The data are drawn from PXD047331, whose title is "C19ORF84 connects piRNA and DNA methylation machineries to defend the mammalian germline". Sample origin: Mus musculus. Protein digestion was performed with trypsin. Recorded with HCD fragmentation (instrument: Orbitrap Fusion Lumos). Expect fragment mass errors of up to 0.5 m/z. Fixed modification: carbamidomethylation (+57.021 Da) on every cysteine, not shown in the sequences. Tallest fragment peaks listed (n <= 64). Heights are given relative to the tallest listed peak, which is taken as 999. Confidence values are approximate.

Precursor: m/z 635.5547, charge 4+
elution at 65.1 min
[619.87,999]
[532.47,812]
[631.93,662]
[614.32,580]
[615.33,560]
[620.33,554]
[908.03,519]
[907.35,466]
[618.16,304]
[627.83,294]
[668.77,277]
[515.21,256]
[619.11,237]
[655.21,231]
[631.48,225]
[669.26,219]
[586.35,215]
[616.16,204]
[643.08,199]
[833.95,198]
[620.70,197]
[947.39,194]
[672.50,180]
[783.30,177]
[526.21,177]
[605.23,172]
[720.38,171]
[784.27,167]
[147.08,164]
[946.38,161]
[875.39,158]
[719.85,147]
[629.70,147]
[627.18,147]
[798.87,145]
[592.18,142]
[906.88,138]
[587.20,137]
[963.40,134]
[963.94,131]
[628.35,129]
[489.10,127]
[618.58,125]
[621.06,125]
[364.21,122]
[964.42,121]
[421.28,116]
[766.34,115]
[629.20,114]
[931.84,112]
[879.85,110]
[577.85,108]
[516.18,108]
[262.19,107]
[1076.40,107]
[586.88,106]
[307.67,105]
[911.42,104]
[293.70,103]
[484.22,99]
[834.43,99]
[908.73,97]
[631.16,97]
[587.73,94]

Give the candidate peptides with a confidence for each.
{"RPTCVIM[+15.9949]VKPHEEYQETYDK": "99%"}

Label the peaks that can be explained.
147.08 -> y1+; 262.19 -> y2+; 307.67 -> b5++; 364.21 -> b6++; 515.21 -> b4+; 516.18 -> b4+ isotope; 526.21 -> y4+; 614.32 -> b5+; 631.16 -> prec-H2O++++; 655.21 -> y5+; 719.85 -> y11++; 766.34 -> y6-NH3+; 783.30 -> y6+; 907.35 -> y14++; 946.38 -> y7+; 963.40 -> y15++

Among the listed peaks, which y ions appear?
y1, y2, y4, y5, y6, y7, y11, y14 and y15.